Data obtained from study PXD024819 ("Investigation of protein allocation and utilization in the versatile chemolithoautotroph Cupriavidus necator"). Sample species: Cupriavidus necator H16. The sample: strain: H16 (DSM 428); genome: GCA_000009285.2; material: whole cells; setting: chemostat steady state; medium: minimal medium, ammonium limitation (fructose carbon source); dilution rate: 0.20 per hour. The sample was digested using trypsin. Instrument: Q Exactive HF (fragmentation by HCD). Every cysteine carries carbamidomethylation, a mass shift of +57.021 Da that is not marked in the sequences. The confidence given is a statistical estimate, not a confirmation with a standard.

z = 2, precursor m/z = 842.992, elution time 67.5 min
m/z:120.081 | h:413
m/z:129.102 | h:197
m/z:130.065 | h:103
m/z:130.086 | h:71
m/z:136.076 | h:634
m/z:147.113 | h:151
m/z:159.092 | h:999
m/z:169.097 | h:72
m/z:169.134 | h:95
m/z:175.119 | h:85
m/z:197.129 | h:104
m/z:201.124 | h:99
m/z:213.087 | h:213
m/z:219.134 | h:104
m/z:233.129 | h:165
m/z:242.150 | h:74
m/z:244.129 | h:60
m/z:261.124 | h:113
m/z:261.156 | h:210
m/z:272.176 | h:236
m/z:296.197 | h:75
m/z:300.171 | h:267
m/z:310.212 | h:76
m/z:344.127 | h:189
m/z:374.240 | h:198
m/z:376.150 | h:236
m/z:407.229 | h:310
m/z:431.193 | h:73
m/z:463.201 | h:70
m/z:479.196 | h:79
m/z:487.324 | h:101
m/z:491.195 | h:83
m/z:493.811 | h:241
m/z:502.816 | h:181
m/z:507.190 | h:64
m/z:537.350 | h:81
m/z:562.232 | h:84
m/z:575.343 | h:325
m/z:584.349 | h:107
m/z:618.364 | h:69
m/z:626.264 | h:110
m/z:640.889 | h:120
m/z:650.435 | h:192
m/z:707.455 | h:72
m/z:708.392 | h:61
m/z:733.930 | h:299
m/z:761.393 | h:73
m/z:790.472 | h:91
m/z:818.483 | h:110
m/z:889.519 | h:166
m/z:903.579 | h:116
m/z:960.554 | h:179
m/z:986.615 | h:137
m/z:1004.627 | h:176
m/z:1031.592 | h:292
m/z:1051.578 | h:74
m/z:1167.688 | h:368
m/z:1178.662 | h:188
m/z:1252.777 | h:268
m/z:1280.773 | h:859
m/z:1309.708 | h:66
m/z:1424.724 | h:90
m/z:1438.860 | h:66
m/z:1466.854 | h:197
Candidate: ARPVLIGPVTYLWLS, probability 0.99
PTMs: none; Molecular formula: C82H129N19O19; Matched intensity: 57%; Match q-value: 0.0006; Source protein: 5-methyltetrahydropteroyltriglutamate--homocysteine methyltransferase (metE, Q0K0V6); Termini: one end was not made by the enzyme; Stretches of unproven order: A1-L5, P8-V9
Peak identities: 136.076 imm(Y) | 159.092 imm(W) | 169.134 int. PV-28 | 197.129 int. PV | 201.124 y(2)-18 | 219.134 y(2) | 272.176 int. LW-28 | 300.171 int. LW | 310.212 int. PVL | 493.811 b(10)-18^2 | 502.816 b(10)^2 | 537.350 b(5) | 575.343 b(11)-18^2 | 584.349 b(11)^2 | 640.889 b(12)^2 | 650.435 b(6) | 707.455 b(7) | 733.930 b(13)^2 | 790.472 b(14)^2 | 903.579 b(9) | 986.615 b(10)-18 | 1004.627 b(10) | 1167.688 b(11) | 1252.777 a(12) | 1280.773 b(12) | 1438.860 a(13) | 1466.854 b(13)